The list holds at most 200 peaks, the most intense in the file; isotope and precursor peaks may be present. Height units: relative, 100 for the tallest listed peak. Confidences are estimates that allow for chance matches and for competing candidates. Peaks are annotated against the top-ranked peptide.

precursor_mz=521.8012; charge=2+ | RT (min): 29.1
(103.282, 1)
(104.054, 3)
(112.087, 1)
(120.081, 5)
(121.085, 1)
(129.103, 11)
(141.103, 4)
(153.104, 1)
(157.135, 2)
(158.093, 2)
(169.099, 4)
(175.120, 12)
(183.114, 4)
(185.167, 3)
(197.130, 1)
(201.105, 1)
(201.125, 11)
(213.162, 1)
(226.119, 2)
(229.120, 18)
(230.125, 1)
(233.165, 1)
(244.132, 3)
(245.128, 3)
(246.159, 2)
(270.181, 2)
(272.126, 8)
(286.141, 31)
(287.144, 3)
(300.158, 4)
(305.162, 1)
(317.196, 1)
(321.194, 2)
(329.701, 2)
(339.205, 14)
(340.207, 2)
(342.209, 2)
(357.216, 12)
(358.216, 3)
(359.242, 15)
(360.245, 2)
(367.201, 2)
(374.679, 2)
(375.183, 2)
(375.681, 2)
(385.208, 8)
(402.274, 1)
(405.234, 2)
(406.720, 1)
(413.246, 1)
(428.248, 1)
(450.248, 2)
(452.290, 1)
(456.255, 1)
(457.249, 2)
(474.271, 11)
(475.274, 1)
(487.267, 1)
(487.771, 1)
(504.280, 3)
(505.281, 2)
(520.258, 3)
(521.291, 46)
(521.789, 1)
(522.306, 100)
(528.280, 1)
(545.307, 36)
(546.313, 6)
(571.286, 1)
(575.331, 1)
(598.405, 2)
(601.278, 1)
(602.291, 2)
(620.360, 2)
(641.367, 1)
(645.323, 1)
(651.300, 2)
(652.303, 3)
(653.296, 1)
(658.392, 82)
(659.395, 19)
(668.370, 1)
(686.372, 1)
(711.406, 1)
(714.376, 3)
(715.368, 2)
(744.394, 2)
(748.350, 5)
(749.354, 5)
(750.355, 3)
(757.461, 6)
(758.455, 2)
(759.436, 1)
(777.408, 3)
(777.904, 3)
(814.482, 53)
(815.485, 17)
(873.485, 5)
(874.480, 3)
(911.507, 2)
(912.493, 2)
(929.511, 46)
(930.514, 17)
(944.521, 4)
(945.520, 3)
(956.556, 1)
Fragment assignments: 112.087 -> imm R-NH3 | 158.093 -> y1-NH3 | 175.120 -> y1 | 185.167 -> internal VL-CO | 201.125 -> a2 | 213.162 -> internal VL | 229.120 -> b2 | 230.125 -> b2 iso1 | 246.159 -> y2 | 270.181 -> internal GVL | 272.126 -> internal DGV | 286.141 -> b3 | 287.144 -> b3 iso1 | 300.158 -> internal LAD | 329.701 -> y6++ | 359.242 -> y3 | 360.245 -> y3 iso1 | 367.201 -> b4-H2O | 385.208 -> b4 | 456.255 -> y4-H2O | 474.271 -> y4 | 475.274 -> y4 iso1 | 528.280 -> y5-NH3 | 545.307 -> y5 | 546.313 -> y5 iso1 | 641.367 -> y6-NH3 | 658.392 -> y6 | 659.395 -> y6 iso1 | 757.461 -> y7 | 814.482 -> y8 | 815.485 -> y8 iso1 | 911.507 -> y9-H2O | 929.511 -> y9 | 930.514 -> y9 iso1
Candidate: IDGVLADLAR
Confidence in the match: firm, 99%
PTMs: none; Molecular formula: C45H79N13O15; Calculated monoisotopic mass: 1041.5819 Da; Precursor mass error: +5.7 ppm; Share of listed intensity explained: 57%; From protein: Alcohol dehydrogenase (C3Y92_16320, A0A4V0YR64); Protein positions: 33-42
Another precursor seems to contribute: KLDDELVPMDMVR, charge 3, m/z 520.93; its peaks: 357.216 -> b3 | 520.258 -> y4 | 651.300 -> y5 | 714.376 -> b6 | 748.350 -> y6

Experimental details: Mid-exponential cells pelleted, sonicated, reduced (DTT), urea-denatured, acrylamide-alkylated, protein aggregation capture on magnetic beads, on-bead trypsin digestion, C8 cleanup; label-free nLC-MS/MS on Orbitrap Exploris 480. Conditions of this sample: material: cells; genotype: wild type; treatment: electron donor: ethanol; dose: 20 mM; medium: sulfate basal medium with cobalt and vitamin B12; time: mid-exponential phase. Protease used: trypsin. Recorded with HCD fragmentation (instrument: Orbitrap Exploris 480).